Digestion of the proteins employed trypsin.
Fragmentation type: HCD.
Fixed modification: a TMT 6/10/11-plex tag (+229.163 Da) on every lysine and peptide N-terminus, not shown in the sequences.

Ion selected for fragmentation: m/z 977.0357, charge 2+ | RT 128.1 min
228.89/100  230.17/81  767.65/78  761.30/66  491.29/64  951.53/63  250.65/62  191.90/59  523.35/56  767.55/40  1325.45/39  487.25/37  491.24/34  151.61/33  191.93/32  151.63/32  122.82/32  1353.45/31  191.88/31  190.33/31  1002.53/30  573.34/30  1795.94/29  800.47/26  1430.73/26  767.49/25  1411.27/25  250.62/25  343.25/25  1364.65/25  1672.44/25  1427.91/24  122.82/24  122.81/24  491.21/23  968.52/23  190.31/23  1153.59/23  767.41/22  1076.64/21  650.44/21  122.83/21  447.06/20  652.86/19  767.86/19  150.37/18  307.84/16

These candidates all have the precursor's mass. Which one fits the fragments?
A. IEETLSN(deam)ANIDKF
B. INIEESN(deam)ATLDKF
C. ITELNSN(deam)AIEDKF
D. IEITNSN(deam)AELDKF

ITELNSN(deam)AIEDKF, labeled C.

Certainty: firm, 99%
Fragment matches:
tag ion: 230.17
y6: 951.53
y2: 523.35
b7: 1002.53
b3: 573.34
b5: 800.47
b11: 1430.73
b1: 343.25
precursor-NH3^2: 968.52
y8: 1153.59
y4: 767.41